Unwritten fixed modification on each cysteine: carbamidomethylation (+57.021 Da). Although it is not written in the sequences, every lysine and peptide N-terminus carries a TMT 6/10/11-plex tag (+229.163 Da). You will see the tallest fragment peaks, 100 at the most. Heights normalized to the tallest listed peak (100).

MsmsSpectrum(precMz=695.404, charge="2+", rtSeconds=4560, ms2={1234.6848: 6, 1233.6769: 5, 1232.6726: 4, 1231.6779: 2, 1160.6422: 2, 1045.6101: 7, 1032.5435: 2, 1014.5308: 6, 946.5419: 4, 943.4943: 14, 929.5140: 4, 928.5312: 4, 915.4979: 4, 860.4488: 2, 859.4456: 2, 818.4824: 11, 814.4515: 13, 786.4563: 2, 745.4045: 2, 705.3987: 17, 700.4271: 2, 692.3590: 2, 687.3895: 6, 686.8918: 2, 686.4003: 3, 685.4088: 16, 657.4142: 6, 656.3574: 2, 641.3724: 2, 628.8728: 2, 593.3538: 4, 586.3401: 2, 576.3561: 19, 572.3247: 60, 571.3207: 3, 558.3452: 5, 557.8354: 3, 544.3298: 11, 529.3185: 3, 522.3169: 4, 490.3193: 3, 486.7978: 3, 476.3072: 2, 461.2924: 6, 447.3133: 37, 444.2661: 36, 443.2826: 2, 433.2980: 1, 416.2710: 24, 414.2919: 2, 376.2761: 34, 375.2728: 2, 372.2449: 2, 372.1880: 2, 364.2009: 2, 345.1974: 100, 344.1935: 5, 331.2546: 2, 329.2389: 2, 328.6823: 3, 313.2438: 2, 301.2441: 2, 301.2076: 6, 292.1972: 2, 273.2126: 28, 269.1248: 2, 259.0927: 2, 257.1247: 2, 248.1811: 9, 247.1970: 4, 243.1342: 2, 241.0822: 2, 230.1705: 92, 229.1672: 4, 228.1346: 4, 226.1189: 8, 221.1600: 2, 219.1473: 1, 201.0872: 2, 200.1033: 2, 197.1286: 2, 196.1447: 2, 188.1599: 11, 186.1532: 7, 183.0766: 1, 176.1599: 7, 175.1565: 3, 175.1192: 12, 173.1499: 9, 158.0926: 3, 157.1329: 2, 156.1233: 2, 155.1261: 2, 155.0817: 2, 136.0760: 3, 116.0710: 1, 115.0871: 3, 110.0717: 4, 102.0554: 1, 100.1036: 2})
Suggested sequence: DVQIEEAK
Match confidence: 99%
Competing matches: none
PTMs: only the fixed ones | Monoisotopic mass: 1388.7917 Da | Matched intensity: 70% | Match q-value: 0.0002 | Precursor neutral mass: 1388.793 Da | Residues the ladder does not order: none
Peak assignments:
mz,ion
102.0554,immonium E
183.0766,internal EA-H2O
201.0872,internal EA
228.1346,internal VQ
230.1705,tag ion
241.0822,internal EE-H2O
243.1342,internal IE
259.0927,internal EE
344.1935,y4-H2O++
345.1974,b1
376.2761,y1
416.2710,a2
444.2661,b2
447.3133,y2
544.3298,a3
558.3452,y3-H2O
572.3247,b3
576.3561,y3
657.4142,a4
685.4088,b4
686.4003,prec-H2O++
686.8918,prec-NH3++
687.3895,y4-H2O
705.3987,y4
786.4563,a5
814.4515,b5
818.4824,y5
915.4979,a6
928.5312,y6-H2O
929.5140,y6-NH3
943.4943,b6
946.5419,y6
1014.5308,b7
1045.6101,y7

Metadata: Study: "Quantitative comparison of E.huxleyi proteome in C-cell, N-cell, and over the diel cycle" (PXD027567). The specimen is from Emiliania huxleyi. Quantitative TMT proteomics of whole-cell Emiliania huxleyi proteome over a 24 hour light/dark cycle, and comparing calcifying C-cells with non-calcifying N-cells. The design samples time points across the diel cycle. Digestion protease: trypsin. The spectra come from Q Exactive HF, and fragmentation was by HCD.